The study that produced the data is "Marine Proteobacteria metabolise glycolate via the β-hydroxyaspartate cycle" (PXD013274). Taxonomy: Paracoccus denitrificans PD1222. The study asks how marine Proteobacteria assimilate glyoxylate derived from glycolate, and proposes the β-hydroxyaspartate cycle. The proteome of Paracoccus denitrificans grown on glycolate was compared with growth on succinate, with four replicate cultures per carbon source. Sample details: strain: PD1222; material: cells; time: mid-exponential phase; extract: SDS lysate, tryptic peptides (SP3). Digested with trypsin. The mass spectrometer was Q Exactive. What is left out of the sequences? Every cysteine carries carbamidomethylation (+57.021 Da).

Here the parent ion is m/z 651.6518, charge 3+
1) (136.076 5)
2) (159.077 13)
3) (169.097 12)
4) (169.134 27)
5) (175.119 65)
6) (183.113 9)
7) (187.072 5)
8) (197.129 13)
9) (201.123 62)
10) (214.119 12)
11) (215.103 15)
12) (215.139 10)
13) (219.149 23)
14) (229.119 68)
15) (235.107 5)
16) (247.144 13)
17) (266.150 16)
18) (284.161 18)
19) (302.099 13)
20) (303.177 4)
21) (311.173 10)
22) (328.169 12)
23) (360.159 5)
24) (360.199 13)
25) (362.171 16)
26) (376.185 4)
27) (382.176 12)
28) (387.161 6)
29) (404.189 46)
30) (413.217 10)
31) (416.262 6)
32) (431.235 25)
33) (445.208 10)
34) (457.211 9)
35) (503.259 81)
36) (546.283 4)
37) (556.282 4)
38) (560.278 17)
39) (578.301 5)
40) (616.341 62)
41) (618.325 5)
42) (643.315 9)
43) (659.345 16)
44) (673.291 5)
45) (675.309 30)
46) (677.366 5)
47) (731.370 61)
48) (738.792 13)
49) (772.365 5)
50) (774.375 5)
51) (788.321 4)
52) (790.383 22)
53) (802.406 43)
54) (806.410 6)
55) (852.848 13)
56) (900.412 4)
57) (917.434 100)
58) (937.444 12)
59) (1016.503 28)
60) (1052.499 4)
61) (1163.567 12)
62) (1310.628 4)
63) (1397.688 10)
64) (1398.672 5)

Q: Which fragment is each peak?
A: y1 +R 175.119; y3 +ND 404.189; y4 +V 503.259; y5 +L 616.341; y6 +D 731.370; y7 +A 802.406; y8 +D 917.434; y9 +V 1016.503; y10 +F 1163.567; y11 +F 1310.628; b2 +VE 229.119; b3 +M 360.159; b4 +P 457.211; b5 +V 556.282; b6 +S 643.315; b7 +F 790.383; b8 +F 937.444; y3-NH3 387.161; y8-NH3 900.412; b7-H2O 772.365; a2 201.123; internal-DA-CO 159.077; internal-PV-CO 169.134; internal-DA 187.072; internal-PV 197.129; internal-VN 214.119; internal-VD 215.103; internal-FV-CO 219.149; internal-SF 235.107; internal-FV 247.144; internal-PVS-H2O 266.150; internal-PVS 284.161; internal-DAD 302.099; internal-MPV 328.169; internal-FVD 362.171; internal-SFF 382.176; internal-PVSFF 578.301; internal-PVSFFV 677.366

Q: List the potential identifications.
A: VEMPVSFFVDADLVNDR [very strong, 99%]

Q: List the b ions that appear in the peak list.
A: b2, b3, b4, b5, b6, b7 and b8.

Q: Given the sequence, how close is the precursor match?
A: Using the theoretical m/z of 651.6523, one obtains an error of -0.7 ppm.

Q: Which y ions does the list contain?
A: y1, y3, y4, y5, y6, y7, y8, y9, y10 and y11.

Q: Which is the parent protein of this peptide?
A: Cytochrome c oxidase assembly protein CtaG (ctaG, A1BA38), residues 143 to 159.